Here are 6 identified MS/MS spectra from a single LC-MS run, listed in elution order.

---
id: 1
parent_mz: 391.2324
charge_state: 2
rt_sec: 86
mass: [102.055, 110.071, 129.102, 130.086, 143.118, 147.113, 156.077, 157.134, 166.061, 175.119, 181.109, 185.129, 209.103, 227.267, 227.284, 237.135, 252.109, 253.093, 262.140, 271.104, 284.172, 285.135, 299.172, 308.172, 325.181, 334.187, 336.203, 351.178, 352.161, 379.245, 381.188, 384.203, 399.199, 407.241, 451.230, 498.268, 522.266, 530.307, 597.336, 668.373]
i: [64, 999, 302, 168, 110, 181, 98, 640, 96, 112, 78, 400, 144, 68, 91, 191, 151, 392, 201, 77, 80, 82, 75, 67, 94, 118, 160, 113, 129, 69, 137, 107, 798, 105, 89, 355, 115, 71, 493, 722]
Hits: {"LAVVHDK": 0.99}
Calculated monoisotopic mass: 780.4494 Da; Observed mass: 780.450 Da
Assigned peaks: immonium H = 110.071; y3 = 399.199; y6 = 668.373; a2 = 157.134; y5 = 597.336; b2 = 185.129; internal HD = 253.093; y4 = 498.268; y1-H2O = 129.102; y2 = 262.140; internal VH = 237.135; y1 = 147.113; y1-NH3 = 130.086; internal VVH = 336.203; y3-H2O = 381.188; internal VHD = 352.161; internal AVVH = 407.241; internal VVHD = 451.230; y5++ = 299.172

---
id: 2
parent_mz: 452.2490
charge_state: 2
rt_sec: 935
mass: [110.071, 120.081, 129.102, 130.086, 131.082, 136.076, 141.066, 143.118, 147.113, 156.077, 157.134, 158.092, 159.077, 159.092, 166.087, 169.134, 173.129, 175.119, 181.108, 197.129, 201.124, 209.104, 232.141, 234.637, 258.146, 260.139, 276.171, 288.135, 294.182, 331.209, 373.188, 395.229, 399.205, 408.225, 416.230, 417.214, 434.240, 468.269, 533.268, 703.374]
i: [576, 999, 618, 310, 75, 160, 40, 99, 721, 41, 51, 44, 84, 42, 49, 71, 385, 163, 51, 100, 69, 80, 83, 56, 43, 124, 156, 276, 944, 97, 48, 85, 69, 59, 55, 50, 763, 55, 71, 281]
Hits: {"SIGLTEAGR": 0.90}
Calculated monoisotopic mass: 902.4821 Da; Observed mass: 902.483 Da
Assigned peaks: a2 = 173.129; y7 = 703.374; y1 = 175.119; y2 = 232.141; y5 = 533.268; b2 = 201.124; y1-NH3 = 158.092; b3 = 258.146

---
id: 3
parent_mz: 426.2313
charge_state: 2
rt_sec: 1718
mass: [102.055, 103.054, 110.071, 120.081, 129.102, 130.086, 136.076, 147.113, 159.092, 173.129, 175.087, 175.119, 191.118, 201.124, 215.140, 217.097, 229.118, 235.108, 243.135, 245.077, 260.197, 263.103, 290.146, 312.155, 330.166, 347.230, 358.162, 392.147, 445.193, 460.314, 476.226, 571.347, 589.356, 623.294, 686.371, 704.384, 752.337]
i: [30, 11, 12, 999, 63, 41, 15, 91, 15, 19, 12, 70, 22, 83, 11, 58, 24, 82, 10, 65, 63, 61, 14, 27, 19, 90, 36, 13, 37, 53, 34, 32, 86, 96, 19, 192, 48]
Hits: {"FDELSLK": 0.99}
Calculated monoisotopic mass: 850.4436 Da; Observed mass: 850.448 Da
Assigned peaks: immonium F = 120.081; y6 = 704.384; y1 = 147.113; y3 = 347.230; y5 = 589.356; internal LS = 201.124; a2 = 235.108; internal DE = 245.077; y1-H2O = 129.102; y2 = 260.197; b2 = 263.103; y4 = 460.314; y1-NH3 = 130.086; internal DELS = 445.193; internal DEL = 358.162; y5-H2O = 571.347; immonium E = 102.055; internal ELS-H2O = 312.155; internal LS-CO = 173.129; internal ELS = 330.166; y6-H2O = 686.371; b3 = 392.147; internal EL-CO = 215.140; internal EL = 243.135

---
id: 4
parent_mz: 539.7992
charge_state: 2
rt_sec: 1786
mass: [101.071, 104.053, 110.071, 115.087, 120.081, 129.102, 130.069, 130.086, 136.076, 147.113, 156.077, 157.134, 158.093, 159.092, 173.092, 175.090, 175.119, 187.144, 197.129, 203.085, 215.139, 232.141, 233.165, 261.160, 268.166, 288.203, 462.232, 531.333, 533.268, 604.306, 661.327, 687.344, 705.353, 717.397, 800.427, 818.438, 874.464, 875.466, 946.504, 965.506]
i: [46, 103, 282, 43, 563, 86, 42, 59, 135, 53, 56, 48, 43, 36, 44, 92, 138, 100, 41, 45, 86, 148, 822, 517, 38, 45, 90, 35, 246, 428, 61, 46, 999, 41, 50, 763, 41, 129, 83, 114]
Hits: {"LFITAATEGR": 0.99}
Calculated monoisotopic mass: 1077.5819 Da; Observed mass: 1077.584 Da
Assigned peaks: y7 = 705.353; a2 = 233.165; y8 = 818.438; immonium F = 120.081; b2 = 261.160; y6 = 604.306; y5 = 533.268; y2 = 232.141; y1 = 175.119; y9 = 965.506; internal IT-CO = 187.144; y4 = 462.232; internal IT = 215.139; y8-H2O = 800.427; y7-H2O = 687.344; internal TA = 173.092; y1-NH3 = 158.093; internal IT-H2O = 197.129

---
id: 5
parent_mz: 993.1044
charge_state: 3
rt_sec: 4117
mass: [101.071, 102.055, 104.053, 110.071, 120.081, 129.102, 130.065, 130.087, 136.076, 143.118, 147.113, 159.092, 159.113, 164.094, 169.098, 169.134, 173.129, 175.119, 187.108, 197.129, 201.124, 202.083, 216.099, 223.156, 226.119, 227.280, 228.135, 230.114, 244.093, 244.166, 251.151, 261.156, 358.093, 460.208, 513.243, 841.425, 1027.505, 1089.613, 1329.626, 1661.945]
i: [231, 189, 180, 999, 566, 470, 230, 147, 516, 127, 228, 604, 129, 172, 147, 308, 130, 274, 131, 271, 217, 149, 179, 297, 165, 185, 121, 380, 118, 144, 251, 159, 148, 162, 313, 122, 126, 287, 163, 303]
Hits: {"VSEGWQNGWWASMESNTWNTIHDNK": 0.90}
Calculated monoisotopic mass: 2976.2886 Da; Observed mass: 2976.291 Da
Assigned peaks: immonium H = 110.071; immonium W = 159.092; y1-H2O = 129.102; y4 = 513.243; immonium Q = 101.071; y1 = 147.113; immonium E = 102.055; immonium M = 104.053; y11 = 1329.626; y2 = 261.156; y1-NH3 = 130.087; b2-H2O = 169.098; b2 = 187.108; a2 = 159.113; y8 = 1027.505; y7 = 841.425

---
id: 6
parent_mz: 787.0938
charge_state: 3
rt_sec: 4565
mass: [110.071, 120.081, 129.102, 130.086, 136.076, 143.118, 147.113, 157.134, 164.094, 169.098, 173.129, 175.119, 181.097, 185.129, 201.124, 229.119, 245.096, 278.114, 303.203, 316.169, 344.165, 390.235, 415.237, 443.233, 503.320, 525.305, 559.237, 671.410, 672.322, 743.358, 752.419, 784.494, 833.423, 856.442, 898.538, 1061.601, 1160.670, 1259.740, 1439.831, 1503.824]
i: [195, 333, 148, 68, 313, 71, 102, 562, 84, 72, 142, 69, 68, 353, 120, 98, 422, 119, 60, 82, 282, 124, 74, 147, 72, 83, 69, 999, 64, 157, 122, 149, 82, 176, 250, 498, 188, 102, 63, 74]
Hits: {"AIIDSADGLPM[+15.9949]VVYNIPALSGVK": 0.99}
Calculated monoisotopic mass: 2358.2505 Da; Observed mass: 2358.260 Da
Assigned peaks: y7 = 671.410; a2 = 157.134; y10 = 1061.601; internal PM[+15.9949] = 245.096; b2 = 185.129; immonium Y = 136.076; internal PM[+15.9949]V = 344.165; y9 = 898.538; y11 = 1160.670; b9 = 856.442; b8 = 743.358; y8 = 784.494; y1-H2O = 129.102; internal PM[+15.9949]VV = 443.233; internal LS-CO = 173.129; y4 = 390.235; y14++ = 752.419; internal LS = 201.124; internal YN = 278.114; y12 = 1259.740; y1 = 147.113; internal ID = 229.119; internal PALSGV = 525.305; y14 = 1503.824; y5 = 503.320; internal PA = 169.098; y1-NH3 = 130.086; y14-CH4SO = 1439.831; y3 = 303.203

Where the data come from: The digestion used trypsin. Fragmentation used: HCD.